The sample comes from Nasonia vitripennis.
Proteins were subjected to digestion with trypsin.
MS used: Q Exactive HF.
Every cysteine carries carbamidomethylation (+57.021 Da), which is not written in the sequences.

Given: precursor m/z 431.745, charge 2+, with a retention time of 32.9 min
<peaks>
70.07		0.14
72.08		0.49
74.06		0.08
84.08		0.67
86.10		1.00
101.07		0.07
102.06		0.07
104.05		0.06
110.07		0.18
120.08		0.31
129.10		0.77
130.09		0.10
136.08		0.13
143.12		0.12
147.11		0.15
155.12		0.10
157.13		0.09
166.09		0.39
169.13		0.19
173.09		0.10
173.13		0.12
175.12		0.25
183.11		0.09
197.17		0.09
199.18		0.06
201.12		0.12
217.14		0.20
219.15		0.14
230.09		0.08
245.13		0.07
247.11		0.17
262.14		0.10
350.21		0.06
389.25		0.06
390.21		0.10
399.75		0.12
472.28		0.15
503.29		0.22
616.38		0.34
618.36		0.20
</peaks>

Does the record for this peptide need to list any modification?
Yes, it bears oxidation on M2.

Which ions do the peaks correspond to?
72.08	immonium V
74.06	immonium T
86.10	immonium L/I
104.05	immonium M
175.12	y1
183.11	b2-CH4SO
247.11	b2
390.21	y3
399.75	prec-CH4SO²⁺
503.29	y4
616.38	y5

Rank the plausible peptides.
VM[Oxidation]LLTNR
ID confidence: 0.95

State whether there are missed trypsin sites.
No.

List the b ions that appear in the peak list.
b2.